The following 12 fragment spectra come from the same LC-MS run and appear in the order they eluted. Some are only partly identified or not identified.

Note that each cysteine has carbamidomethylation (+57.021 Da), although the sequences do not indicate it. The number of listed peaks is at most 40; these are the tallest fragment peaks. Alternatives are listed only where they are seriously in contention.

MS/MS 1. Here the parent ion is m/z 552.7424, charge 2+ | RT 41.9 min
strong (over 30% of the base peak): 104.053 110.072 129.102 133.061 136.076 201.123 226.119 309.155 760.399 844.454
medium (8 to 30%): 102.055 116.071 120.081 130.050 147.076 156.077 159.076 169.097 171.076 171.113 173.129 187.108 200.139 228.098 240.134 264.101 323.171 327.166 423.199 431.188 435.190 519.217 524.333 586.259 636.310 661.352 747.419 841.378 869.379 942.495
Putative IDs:
1. SPGYNPPQMN	strong, 90%
Theoretical neutral mass: 1103.4706 Da; Intensity explained: 29%
Assigned peaks: [(104.053, "imm(M)"), (133.061, "y1"), (136.076, "imm(Y)"), (264.101, "y2"), (309.155, "NPP internal"), (323.171, "PPQ internal"), (519.217, "b5"), (586.259, "y5"), (841.378, "b8")]

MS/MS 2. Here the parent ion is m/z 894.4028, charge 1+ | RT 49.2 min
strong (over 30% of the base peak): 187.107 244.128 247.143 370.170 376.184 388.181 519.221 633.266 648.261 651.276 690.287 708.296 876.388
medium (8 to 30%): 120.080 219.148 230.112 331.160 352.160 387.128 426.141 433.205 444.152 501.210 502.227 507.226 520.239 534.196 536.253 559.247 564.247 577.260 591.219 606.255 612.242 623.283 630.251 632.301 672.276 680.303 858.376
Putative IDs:
1. FVEMGSGPA	very strong, 99%
Theoretical neutral mass: 893.3953 Da; Intensity explained: 78%
Assigned peaks: [(120.080, "imm(F)"), (187.107, "y2"), (219.148, "a2"), (244.128, "y3"), (247.143, "b2"), (331.160, "y4"), (370.170, "y5-18"), (376.184, "b3"), (388.181, "y5"), (501.210, "y6-18"), (507.226, "b4"), (519.221, "y6"), (536.253, "a5"), (564.247, "b5"), (623.283, "a6"), (630.251, "y7-18"), (633.266, "b6-18"), (648.261, "y7"), (651.276, "b6"), (680.303, "a7"), (690.287, "b7-18"), (708.296, "b7"), (876.388, "precursor-18")]

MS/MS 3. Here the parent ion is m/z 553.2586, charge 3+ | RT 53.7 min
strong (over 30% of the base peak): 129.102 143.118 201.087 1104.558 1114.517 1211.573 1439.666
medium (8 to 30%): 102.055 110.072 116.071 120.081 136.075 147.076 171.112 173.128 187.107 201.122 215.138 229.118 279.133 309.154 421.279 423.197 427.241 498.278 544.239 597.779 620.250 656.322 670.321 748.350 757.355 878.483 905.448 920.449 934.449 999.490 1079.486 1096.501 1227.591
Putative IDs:
1. RGNVAGDSKNDPPMEA	very strong, 99%
Theoretical neutral mass: 1656.7526 Da; Intensity explained: 52%
Assigned peaks: [(102.055, "imm(E)"), (143.118, "VA-28 internal"), (171.112, "VA internal"), (201.087, "y2-18"), (427.241, "b4"), (498.278, "b5"), (544.239, "y5"), (597.779, "b12-17^2"), (670.321, "b7"), (757.355, "b8"), (999.490, "b10"), (1096.501, "b11-18"), (1114.517, "b11"), (1211.573, "b12"), (1439.666, "b14")]

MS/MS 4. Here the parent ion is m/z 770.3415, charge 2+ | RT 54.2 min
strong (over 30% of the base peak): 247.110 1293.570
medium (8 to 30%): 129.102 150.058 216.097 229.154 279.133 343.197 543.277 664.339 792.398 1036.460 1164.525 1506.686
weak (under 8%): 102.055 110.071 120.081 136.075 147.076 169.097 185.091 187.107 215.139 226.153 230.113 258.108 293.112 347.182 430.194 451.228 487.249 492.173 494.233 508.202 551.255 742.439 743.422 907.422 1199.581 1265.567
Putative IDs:
1. HVQEGLQDEGAEPM	very strong, 99%
Theoretical neutral mass: 1538.6671 Da; Intensity explained: 59%
Assigned peaks: [(102.055, "imm(E)"), (110.071, "imm(H)"), (150.058, "y1"), (230.113, "QE-28 internal"), (247.110, "y2"), (258.108, "QE internal"), (347.182, "b3-18"), (494.233, "b4"), (551.255, "b5"), (664.339, "b6"), (792.398, "b7"), (907.422, "b8"), (1036.460, "b9"), (1164.525, "b11"), (1265.567, "a12"), (1293.570, "b12")]

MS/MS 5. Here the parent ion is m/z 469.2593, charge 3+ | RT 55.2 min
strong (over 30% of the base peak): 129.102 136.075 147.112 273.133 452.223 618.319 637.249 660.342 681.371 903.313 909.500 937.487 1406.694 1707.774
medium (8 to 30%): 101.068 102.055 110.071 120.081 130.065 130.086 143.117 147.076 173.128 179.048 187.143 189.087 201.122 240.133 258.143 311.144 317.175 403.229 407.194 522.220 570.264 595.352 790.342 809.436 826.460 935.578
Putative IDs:
1. KKTSETLSQAGQK	strong, 90%
Theoretical neutral mass: 1404.7573 Da; Intensity explained: 22%
Assigned peaks: [(102.055, "imm(E)"), (129.102, "b2^2"), (130.086, "y1-17"), (147.112, "y1"), (258.143, "y2-17"), (403.229, "y4"), (618.319, "y6")]

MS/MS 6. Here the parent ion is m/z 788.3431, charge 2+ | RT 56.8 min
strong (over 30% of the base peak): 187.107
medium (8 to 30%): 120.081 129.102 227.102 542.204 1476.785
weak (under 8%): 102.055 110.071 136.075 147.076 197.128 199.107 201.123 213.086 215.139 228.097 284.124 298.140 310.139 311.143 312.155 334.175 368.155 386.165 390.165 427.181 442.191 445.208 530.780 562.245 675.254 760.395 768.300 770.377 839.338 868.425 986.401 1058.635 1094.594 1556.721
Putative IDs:
1. SSASAPDVDDPEAFPA	weak, 60%
Assigned peaks: [(102.055, "imm(E)"), (120.081, "imm(F)"), (147.076, "a2"), (187.107, "y2"), (199.107, "PE-28 internal"), (213.086, "PD internal"), (227.102, "PE internal"), (228.097, "b3-18"), (284.124, "APD internal"), (298.140, "PEA internal"), (312.155, "PDV internal"), (334.175, "y3"), (386.165, "b5-18"), (427.181, "PDVD internal"), (445.208, "PEAF internal")]

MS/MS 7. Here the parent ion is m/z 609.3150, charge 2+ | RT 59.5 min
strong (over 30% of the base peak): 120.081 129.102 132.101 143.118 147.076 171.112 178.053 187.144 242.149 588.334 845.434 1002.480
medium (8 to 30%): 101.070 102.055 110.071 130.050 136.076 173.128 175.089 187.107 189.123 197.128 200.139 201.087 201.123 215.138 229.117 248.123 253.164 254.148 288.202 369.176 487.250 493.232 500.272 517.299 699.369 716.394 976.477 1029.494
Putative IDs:
1. GLAMEQAKAEGI	very strong, 99%
Theoretical neutral mass: 1216.6122 Da; Intensity explained: 47%
Assigned peaks: [(101.070, "imm(Q)"), (102.055, "imm(E)"), (132.101, "y1"), (143.118, "a2"), (171.112, "b2"), (189.123, "y2"), (200.139, "AK internal"), (201.087, "AE internal"), (242.149, "b3"), (500.272, "y5-17"), (517.299, "y5"), (588.334, "y6"), (699.369, "y7-17"), (716.394, "y7"), (845.434, "y8"), (976.477, "y9"), (1029.494, "b10")]

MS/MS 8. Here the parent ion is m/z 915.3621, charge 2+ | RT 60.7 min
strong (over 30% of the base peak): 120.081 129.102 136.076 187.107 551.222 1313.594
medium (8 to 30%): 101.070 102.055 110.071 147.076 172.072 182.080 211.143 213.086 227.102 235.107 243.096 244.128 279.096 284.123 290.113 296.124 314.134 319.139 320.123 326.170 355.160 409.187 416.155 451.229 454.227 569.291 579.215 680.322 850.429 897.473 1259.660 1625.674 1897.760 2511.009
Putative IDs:
1. FGGGNYGGGGNYNDFGNY	weak, 60%
Assigned peaks: [(120.081, "imm(F)"), (136.076, "imm(Y)"), (172.072, "GGG internal"), (182.080, "y1"), (279.096, "y2-17"), (296.124, "y2"), (319.139, "b4"), (320.123, "DFG internal"), (416.155, "b5-17"), (579.215, "b6-17")]

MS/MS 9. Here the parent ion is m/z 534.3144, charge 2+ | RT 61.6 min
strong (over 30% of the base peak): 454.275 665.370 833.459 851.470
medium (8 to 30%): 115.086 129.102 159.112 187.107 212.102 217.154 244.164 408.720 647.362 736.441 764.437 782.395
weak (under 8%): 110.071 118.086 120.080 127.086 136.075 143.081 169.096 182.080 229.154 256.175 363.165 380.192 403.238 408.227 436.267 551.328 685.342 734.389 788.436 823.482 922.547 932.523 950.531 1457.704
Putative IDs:
1. RVPTPNVSVV	strong, 90%
Theoretical neutral mass: 1066.6135 Da; Intensity explained: 70%
Assigned peaks: [(118.086, "y1"), (159.112, "VS-28 internal"), (169.096, "VS-18 internal"), (187.107, "VS internal"), (212.102, "PN internal"), (217.154, "y2"), (256.175, "b2"), (436.267, "b4-18"), (454.275, "b4"), (551.328, "b5"), (647.362, "b6-18"), (665.370, "b6"), (736.441, "a7"), (764.437, "b7"), (833.459, "b8-18"), (851.470, "b8"), (922.547, "a9"), (932.523, "b9-18"), (950.531, "b9")]

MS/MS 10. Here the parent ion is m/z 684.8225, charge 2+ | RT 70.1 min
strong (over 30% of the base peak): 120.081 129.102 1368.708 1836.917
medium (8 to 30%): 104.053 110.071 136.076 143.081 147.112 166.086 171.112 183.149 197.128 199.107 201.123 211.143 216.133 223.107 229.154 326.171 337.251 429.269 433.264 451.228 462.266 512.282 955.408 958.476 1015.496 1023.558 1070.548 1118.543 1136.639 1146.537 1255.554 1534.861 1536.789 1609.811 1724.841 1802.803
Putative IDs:
1. IGSGVERMGAGMGF	very strong, 99%
Theoretical neutral mass: 1367.6326 Da; Intensity explained: 26%
Assigned peaks: [(104.053, "imm(M)"), (120.081, "imm(F)"), (166.086, "y1"), (171.112, "b2"), (223.107, "y2"), (955.408, "y9"), (958.476, "b10"), (1015.496, "b11"), (1118.543, "a12"), (1146.537, "b12"), (1255.554, "y13")]

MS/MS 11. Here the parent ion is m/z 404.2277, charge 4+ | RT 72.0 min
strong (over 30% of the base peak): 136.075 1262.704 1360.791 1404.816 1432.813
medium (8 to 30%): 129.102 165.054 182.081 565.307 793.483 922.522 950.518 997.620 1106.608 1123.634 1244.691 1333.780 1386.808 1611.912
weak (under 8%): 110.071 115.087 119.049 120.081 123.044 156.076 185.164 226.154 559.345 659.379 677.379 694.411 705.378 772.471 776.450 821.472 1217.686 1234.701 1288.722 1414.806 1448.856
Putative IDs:
1. VFRRYVEVGRVAY	very strong, 99%
Theoretical neutral mass: 1612.8838 Da; Intensity explained: 65%
Assigned peaks: [(120.081, "imm(F)"), (136.075, "imm(Y)"), (182.081, "y1"), (559.345, "b4"), (565.307, "y5"), (705.378, "b5-17"), (793.483, "a6"), (821.472, "b6"), (922.522, "a7"), (950.518, "b7"), (1106.608, "b9"), (1244.691, "b10-18"), (1262.704, "b10"), (1404.816, "a12"), (1414.806, "b12-18"), (1432.813, "b12")]

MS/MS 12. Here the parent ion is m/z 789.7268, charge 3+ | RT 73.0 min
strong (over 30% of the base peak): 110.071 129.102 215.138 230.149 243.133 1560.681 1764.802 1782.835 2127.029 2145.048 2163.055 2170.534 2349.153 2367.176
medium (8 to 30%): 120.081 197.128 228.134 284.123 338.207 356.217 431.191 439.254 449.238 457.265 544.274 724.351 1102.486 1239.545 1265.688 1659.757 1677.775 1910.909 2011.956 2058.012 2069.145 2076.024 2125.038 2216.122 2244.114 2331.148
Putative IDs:
1. ELLTKPGEFIHTNWTGHGGSVS	strong, 90%
Theoretical neutral mass: 2366.1655 Da; Intensity explained: 59%
Assigned peaks: [(110.071, "imm(H)"), (120.081, "imm(F)"), (215.138, "a2"), (230.149, "TK internal"), (243.133, "b2"), (284.123, "PGE internal"), (338.207, "b3-18"), (356.217, "b3"), (431.191, "PGEF internal"), (439.254, "b4-18"), (457.265, "b4"), (544.274, "PGEFI internal"), (1102.486, "y11"), (1239.545, "y12"), (1265.688, "b11"), (1764.802, "y17-18"), (1910.909, "y18"), (2011.956, "y19"), (2058.012, "b19-18"), (2076.024, "b19"), (2125.038, "y20"), (2145.048, "b20-18"), (2163.055, "b20"), (2244.114, "b21-18"), (2367.176, "precursor")]

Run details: The sample originates from Mus musculus. FACS-sorted cells or tissue homogenised in 6 M guanidine HCl, 80% acetonitrile precipitation, HLB µElution SPE, reduction and alkylation; nano-flow LC-MS/MS on Q Exactive Plus, data-dependent acquisition, PEAKS identification. Enzyme field: none; sample not digested.